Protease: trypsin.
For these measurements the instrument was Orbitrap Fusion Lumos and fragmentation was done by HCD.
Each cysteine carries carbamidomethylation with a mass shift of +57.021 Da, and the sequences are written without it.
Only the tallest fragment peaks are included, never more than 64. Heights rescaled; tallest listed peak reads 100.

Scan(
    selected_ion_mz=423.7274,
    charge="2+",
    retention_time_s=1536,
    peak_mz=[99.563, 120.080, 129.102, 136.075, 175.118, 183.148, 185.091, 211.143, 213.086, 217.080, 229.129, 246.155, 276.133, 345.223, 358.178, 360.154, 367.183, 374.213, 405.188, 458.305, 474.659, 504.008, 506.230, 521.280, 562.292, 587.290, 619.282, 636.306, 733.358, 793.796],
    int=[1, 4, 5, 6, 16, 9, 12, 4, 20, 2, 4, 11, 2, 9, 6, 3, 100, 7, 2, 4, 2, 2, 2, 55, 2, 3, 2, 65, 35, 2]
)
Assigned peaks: y1 at 175.118 | y2 at 246.155 | y3 at 374.213 | y4 at 521.280 | y5 at 636.306 | y6 at 733.358 | y6++ at 367.183 | b2 at 211.143 | y2-NH3 at 229.129 | y5-NH3 at 619.282 | y6-H2O++ at 358.178 | a2 at 183.148 | PD-CO internal at 185.091 | PD internal at 213.086 | FQ internal at 276.133 | PDF internal at 360.154 | F immonium at 120.080
Call: IPDFQAR - near certain, 99%
Mods: none
Monoisotopic mass: 845.4396 Da
Share of listed intensity explained: 89%
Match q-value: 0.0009
Order taken from the database: none